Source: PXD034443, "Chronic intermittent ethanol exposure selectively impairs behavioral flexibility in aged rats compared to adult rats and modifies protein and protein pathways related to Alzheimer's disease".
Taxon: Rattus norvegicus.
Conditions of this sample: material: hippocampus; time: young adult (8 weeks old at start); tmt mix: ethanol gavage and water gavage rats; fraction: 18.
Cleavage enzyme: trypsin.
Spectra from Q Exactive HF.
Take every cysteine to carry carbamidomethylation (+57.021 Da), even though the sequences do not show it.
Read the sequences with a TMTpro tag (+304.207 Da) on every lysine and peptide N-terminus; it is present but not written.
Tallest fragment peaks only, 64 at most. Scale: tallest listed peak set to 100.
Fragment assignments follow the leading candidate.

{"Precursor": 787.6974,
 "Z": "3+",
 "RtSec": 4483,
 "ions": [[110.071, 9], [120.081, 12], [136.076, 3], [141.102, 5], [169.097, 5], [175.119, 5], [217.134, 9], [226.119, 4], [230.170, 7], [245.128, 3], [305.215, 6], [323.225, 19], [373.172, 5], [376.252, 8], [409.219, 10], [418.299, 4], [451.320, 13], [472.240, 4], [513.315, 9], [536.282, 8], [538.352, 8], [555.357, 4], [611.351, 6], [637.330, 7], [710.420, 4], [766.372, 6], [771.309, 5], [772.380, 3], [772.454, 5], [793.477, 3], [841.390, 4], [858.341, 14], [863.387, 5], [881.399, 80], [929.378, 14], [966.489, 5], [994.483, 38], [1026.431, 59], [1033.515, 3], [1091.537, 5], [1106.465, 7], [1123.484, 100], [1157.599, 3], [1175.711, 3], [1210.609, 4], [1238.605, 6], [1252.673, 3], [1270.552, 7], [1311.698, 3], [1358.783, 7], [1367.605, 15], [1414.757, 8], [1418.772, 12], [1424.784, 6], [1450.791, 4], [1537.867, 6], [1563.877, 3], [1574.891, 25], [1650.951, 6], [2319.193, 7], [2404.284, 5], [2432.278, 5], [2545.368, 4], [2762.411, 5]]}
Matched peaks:
y1 +R: 175.119
y3 +SF: 409.219
y6 +SCD: 771.309
y7 +S: 858.341
y8 +A: 929.378
y9 +P: 1026.431
y10 +P: 1123.484
y11 +F: 1270.552
y12 +P: 1367.605
b1 +A: 376.252
b2 +C: 536.282
b3 +T: 637.330
b4 +E: 766.372
b5 +D: 881.399
b6 +L: 994.483
b7 +P: 1091.537
b8 +F: 1238.605
y10-NH3: 1106.465
b5-H2O: 863.387
a6: 966.489
a8: 1210.609
int(PA-CO): 141.102
int(PA): 169.097
int(PF-CO): 217.134
int(PF): 245.128
Imm-F: 120.081
intact tag: 305.215
Best candidate: ACTEDLPFPPASSCDSFR
ID confidence: very strong, 99%
PTMs: only the fixed ones
Chemical formula: C95[13C]7H154N24[15N]2O34S2
Mass error: -1.4 ppm
Cleavages seen: 14 of 17
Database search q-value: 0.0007
Observed mass: 2360.070 Da
Order not shown by the fragments: S13-D15, S16-F17